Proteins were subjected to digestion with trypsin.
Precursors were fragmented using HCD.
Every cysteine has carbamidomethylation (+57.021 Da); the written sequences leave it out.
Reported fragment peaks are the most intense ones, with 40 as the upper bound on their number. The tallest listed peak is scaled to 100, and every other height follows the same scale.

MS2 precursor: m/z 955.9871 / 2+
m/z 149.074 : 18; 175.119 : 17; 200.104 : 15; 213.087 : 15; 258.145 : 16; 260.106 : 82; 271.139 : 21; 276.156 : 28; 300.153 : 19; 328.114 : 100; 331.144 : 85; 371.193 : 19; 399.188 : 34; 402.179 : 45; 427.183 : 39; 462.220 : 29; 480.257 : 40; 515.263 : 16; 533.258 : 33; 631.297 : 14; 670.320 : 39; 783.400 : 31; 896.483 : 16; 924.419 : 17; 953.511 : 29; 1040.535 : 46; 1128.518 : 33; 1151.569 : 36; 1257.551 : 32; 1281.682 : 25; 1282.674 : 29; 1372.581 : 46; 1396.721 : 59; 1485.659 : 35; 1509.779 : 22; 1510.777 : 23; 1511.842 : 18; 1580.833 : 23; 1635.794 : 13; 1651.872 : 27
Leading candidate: MQAALDLQSGILHAADEK (confidence 99%)
Modified residues: none | Molecular formula: C81H135N23O28S | Monoisotopic mass: 1909.9568 Da | Explained intensity: 62% | Bonds covered: 13 of 17 | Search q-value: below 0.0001 | Observed mass: 1909.960 Da | Order not fixed by the main ion series: M1-Q2, L7-Q8, A15-D16, E17-K18
Interpreted peaks: 200.104: int QA, 258.145: y2-18, 260.106: b2, 271.139: int QAA, 276.156: y2, 300.153: int ALD, 331.144: b3, 371.193: int AALD, 402.179: b4, 462.220: y4, 515.263: b5, 533.258: y5, 670.320: y6, 783.400: y7, 896.483: y8, 953.511: y9, 1040.535: y10, 1151.569: y11-17, 1281.682: y12, 1396.721: y13, 1509.779: y14, 1510.777: y14 iso1, 1580.833: y15, 1635.794: b16, 1651.872: y16